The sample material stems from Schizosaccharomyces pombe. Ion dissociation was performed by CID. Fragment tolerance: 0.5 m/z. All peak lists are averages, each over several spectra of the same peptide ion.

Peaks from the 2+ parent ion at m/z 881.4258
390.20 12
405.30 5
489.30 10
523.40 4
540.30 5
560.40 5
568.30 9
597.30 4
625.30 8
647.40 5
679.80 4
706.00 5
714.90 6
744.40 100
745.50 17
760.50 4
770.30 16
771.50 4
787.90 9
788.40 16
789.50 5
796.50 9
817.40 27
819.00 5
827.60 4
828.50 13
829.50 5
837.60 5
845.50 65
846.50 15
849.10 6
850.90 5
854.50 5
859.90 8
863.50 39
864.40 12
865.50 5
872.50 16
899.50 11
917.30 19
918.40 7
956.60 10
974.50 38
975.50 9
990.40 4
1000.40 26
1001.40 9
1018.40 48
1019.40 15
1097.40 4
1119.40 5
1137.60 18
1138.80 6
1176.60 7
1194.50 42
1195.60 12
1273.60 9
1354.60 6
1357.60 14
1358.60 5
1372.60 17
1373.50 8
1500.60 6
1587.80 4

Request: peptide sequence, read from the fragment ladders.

The precursor ion at m/z 881.4258 carries charge 2+, so its neutral mass is 1760.837 Da.

y fragments, read from the C-terminus, starting with one water and one proton (19.018):
y 390.20: +371.18 = a gap, not read here
y 489.30: +99.10 = V
y 560.40: +71.10 = A
y 647.40: +87.00 = S
y 744.40: +97.00 = P
y 845.50: +101.10 = T
y 974.50: +129.00 = E
y 1137.60: +163.10 = Y
y 1194.50: +56.90 = G
y 1357.60: +163.10 = Y
Final y -> MH+: 404.24 = a gap, not read here

With a proton (1.007) as the starting point, the b ladder from the N-terminus reads:
b 405.30: +404.29 = a gap, not read here
b 568.30: +163.00 = Y
b 625.30: +57.00 = G
b 788.40: +163.10 = Y
b 917.30: +128.90 = E
b 1018.40: +101.10 = T
b 1273.60: +255.20 = a mass that would fit R + V
b 1372.60: +99.00 = V
b 1500.60: +128.00 = K/Q
b 1587.80: +87.20 = S
Step from the last b ion to MH+ less water: 156.03 = R

Combined: [gap 404.29]YGYETPSAV(K/Q)SR. These steps give only the mass of each gap.

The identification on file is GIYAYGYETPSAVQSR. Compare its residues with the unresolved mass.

Gap 404.29 -> GIYA (404.206)
The whole peptide comes to 1760.837 Da, against 1760.837 measured.

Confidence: near certain, 99%
Peak labels: y3 390.20, b4 405.30, y4 489.30, a5 540.30, y5 560.40, b5 568.30, a6 597.30, b6 625.30, y6 647.40, y13++ 714.90, y7 744.40, y7 iso1 745.50, a7 760.50, b7-H2O 770.30, b7 788.40, b7 iso1 789.50, y14++ 796.50, y8-NH3 828.50, y8-NH3 iso1 829.50, y8 845.50, y8 iso1 846.50, prec-H2O++ 872.50, b8-H2O 899.50, b8 917.30, b8 iso1 918.40, y9 974.50, y9 iso1 975.50, a9 990.40, b9-H2O 1000.40, b9-H2O iso1 1001.40, b9 1018.40, b9 iso1 1019.40, b10-H2O 1097.40, y10 1137.60, y11-H2O 1176.60, y11 1194.50, y11 iso1 1195.60, b12 1273.60, b13-H2O 1354.60, y12 1357.60, y12 iso1 1358.60, b13 1372.60, b13 iso1 1373.50, b14 1500.60, b15 1587.80